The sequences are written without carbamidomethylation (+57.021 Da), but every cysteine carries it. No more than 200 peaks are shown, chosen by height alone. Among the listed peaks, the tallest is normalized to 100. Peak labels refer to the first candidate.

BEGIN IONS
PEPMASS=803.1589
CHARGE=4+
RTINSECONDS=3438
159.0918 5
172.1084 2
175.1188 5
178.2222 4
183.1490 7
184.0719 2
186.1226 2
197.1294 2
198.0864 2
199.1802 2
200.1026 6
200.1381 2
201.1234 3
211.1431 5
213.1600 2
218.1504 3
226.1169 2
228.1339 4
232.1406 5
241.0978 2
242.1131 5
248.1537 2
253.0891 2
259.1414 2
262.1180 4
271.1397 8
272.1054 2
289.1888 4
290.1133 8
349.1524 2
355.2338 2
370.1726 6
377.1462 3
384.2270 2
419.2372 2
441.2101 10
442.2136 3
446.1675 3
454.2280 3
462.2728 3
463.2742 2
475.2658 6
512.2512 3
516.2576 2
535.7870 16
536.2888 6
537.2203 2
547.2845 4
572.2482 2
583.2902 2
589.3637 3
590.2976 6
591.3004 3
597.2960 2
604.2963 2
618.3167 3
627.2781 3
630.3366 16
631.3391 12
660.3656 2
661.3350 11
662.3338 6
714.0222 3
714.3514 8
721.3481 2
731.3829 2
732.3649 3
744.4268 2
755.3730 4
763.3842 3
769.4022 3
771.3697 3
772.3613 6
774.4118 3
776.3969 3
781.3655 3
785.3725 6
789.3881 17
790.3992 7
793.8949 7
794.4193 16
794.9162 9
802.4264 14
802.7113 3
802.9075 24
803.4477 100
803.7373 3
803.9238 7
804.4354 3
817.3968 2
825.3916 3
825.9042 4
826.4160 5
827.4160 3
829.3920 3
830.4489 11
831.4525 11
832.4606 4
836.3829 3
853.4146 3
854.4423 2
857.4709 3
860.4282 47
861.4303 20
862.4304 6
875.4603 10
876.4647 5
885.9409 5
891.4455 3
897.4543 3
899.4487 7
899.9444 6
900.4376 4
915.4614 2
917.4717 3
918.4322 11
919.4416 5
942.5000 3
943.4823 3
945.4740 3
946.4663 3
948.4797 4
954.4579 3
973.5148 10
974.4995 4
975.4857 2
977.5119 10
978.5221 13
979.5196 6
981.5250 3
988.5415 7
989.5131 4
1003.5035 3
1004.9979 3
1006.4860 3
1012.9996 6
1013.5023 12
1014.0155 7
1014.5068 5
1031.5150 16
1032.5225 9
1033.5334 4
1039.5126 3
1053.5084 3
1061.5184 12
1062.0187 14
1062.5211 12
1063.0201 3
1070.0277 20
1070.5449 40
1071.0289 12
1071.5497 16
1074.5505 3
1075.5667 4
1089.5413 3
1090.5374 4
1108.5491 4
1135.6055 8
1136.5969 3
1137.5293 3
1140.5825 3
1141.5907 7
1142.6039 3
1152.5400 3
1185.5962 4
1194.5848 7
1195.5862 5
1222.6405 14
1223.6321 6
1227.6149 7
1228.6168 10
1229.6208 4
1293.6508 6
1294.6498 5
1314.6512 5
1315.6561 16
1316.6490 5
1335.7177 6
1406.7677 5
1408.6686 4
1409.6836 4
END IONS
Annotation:
218.1504 → y2
289.1888 → y3
475.2658 → y4
590.2976 → y5
661.3350 → y6
789.3881 → y7
860.4282 → y8
973.5148 → y9
1070.5449 → y10
535.7870 → y10++
200.1026 → b2
989.5131 → b9
769.4022 → b13++
826.4160 → b14++
1013.5023 → b17++
714.0222 → b18+++
974.4995 → b25+++
200.1381 → y2-H2O
201.1234 → y2-NH3
771.3697 → y7-H2O
772.3613 → y7-NH3
817.3968 → b14-H2O++
891.4455 → b15-NH3++
1004.9979 → b17-NH3++
1061.5184 → b18-H2O++
172.1084 → a2
271.1397 → QAA internal
384.2270 → LAQA internal
159.0918 → Imm-W
536.2888 → y10++ iso1
591.3004 → y5 iso1
662.3338 → y6 iso1
714.3514 → b18+++ iso1
861.4303 → y8 iso1
862.4304 → y8 iso2
1062.0187 → b18-H2O++ iso1
1062.5211 → b18-H2O++ iso2
1063.0201 → b18-H2O++ iso3
1071.5497 → y10 iso1
First choice: AQQAADKYLYVDK[Carbamyl]NFINNPLAQADWAAK
P(correct): 0.35
Other contenders: AQQAADK[Carbamyl]YLYVDKNFINNPLAQADWAAK, probability 0.30; [Carbamyl]-AQQAADKYLYVDKNFINNPLAQADWAAK, probability 0.10

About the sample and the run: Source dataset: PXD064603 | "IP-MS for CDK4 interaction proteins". This sample is of Homo sapiens origin. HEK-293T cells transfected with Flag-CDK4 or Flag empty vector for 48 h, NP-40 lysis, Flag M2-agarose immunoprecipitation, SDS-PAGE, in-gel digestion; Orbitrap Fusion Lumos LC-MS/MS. Sample details: strain: HEK-293T; material: cells; genotype: Flag empty vector; treatment: anti-Flag immunoprecipitation; time: 48 h after transfection; extract: Flag M2-agarose pull-down, SDS-PAGE. Digestion of the proteins employed trypsin. The fragmentation method was HCD, and the measurements were made on Orbitrap Fusion Lumos.